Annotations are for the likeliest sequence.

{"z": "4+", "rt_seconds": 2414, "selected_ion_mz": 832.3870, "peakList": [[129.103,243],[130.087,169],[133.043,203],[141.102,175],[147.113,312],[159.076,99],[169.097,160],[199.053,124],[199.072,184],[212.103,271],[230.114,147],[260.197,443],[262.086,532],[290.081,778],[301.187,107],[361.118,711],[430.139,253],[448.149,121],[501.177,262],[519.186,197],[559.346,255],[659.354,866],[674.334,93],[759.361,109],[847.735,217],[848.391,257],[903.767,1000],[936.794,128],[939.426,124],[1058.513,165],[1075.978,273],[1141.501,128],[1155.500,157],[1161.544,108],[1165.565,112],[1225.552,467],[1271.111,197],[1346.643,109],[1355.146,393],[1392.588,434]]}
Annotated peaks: {"y1": 147.113, "y2": 260.197, "y5": 559.346, "y12++": 659.354, "y21++": 1271.111, "y21+++": 847.735, "y23++": 1355.146, "y23+++": 903.767, "y24+++": 936.794, "b2": 290.081, "b3": 361.118, "b4": 448.149, "b5": 519.186, "y1-H2O": 129.103, "y1-NH3": 130.087, "y23-NH3++": 1346.643, "b4-H2O": 430.139, "b5-H2O": 501.177, "a1": 133.043, "a2": 262.086, "internal PA-CO": 141.102, "internal AS": 159.076, "internal PA": 169.097, "internal ASA-H2O": 212.103, "internal ASA": 230.114}
Potential peptides:
#1 C[Carbamidomethyl]EASAVPAPDFEWYRDDTRIN[Deamidated]SAN[Deamidated]GLEIK	80%
#2 something else	20%
Precursor neutral mass: 3325.519 Da

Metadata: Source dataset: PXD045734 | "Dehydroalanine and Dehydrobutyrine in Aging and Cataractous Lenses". The sample comes from Homo sapiens. Recorded for this sample: material: lens fiber cells; extract: urea-insoluble fraction. Peptides were generated by digestion with trypsin. The instrument in this experiment was Q Exactive; ions were fragmented by HCD.